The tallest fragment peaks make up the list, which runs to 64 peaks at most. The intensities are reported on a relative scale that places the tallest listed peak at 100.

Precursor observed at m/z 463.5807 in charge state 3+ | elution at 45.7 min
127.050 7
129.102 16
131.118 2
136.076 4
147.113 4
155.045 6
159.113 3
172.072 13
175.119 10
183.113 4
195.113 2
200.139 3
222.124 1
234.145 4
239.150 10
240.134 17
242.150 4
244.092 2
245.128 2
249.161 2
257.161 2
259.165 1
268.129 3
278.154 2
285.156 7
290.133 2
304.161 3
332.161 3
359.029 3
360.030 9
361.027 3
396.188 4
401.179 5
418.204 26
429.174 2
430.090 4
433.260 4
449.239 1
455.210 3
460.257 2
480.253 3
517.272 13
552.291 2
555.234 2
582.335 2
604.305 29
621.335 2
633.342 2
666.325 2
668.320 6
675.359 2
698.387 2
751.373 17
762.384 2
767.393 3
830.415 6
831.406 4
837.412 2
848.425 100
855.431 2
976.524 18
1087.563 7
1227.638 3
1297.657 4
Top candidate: GNLQKPFSVNER (0.99)
PTMs: none; Molecular formula: C60H97N19O19; Calculated monoisotopic mass: 1387.7208 Da; Mass error: -0.4 ppm; Share of listed intensity explained: 67%; Cleavages seen: 10 of 11; Neutral mass: 1387.720 Da; Residues whose order the peaks leave open: G1-N2
Annotation: y1 +R at 175.119 | y2 +E at 304.161 | y3 +N at 418.204 | y4 +V at 517.272 | y5 +S at 604.305 | y6 +F at 751.373 | y7 +P at 848.425 | y8 +K at 976.524 | b2 +GN at 172.072 | b3 +L at 285.156 | y3-NH3 at 401.179 | y7-H2O at 830.415 | y7-NH3 at 831.406 | y8-NH3++ at 480.253 | y9-NH3 at 1087.563 | b2-NH3 at 155.045 | b3-NH3 at 268.129 | b4-NH3 at 396.188 | b6-NH3 at 621.335 | b8-NH3 at 855.431 | a3 at 257.161 | LQ internal at 242.150 | NE internal at 244.092 | PF internal at 245.128 | PFS internal at 332.161 | KPFS internal at 460.257

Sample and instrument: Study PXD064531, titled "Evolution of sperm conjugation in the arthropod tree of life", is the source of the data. The sample: organism: Cuerna striata; material: spermatostyles (pooled from several males); extract: SDS-PAGE gel slice, in-gel tryptic digest; fraction: gel slice 2. Digestion enzyme: trypsin. The spectra were recorded on Orbitrap Fusion Lumos.